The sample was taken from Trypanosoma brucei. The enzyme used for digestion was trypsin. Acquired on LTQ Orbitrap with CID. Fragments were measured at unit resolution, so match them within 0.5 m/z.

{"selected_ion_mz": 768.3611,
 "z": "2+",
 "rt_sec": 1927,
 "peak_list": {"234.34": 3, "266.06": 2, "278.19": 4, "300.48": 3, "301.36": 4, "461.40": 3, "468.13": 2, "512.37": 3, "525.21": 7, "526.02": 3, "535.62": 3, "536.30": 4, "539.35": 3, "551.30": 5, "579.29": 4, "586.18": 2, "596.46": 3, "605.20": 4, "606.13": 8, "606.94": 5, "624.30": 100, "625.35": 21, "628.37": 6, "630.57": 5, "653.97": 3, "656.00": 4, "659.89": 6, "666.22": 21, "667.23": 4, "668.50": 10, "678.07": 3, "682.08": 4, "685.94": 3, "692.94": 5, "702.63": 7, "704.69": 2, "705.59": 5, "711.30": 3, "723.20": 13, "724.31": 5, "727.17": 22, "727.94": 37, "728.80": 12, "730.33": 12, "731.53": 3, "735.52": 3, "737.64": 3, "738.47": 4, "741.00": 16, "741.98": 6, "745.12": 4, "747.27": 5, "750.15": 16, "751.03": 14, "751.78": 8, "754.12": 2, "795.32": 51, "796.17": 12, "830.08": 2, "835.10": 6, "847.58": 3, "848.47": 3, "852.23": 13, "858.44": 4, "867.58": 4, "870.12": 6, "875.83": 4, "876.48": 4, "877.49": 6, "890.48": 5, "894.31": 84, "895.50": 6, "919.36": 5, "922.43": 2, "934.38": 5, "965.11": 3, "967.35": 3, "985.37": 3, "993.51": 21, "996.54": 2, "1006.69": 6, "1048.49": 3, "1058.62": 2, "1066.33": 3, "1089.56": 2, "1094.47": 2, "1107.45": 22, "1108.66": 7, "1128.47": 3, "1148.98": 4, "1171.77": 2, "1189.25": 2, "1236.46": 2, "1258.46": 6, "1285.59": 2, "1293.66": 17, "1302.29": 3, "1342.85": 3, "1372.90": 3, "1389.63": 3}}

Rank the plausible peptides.
ELGENVVEDC[Carbamidomethyl]LMK, 99%

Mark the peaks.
[(278.19, "y2"), (551.30, "y4"), (666.22, "y5"), (795.32, "y6"), (894.31, "y7"), (993.51, "y8"), (1107.45, "y9"), (1236.46, "y10"), (1293.66, "y11"), (985.37, "b9"), (1258.46, "b11"), (525.21, "b5-H2O"), (624.30, "b6-H2O"), (723.20, "b7-H2O"), (852.23, "b8-H2O"), (967.35, "b9-H2O"), (1128.47, "b10-NH3"), (625.35, "b6-H2O iso1"), (667.23, "y5 iso1"), (796.17, "y6 iso1"), (895.50, "y7 iso1")]

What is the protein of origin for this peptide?
carboxypeptidase Taq (Tb11.02.0100, Q386R0), residues 438 to 450.

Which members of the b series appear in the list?
b9 and b11.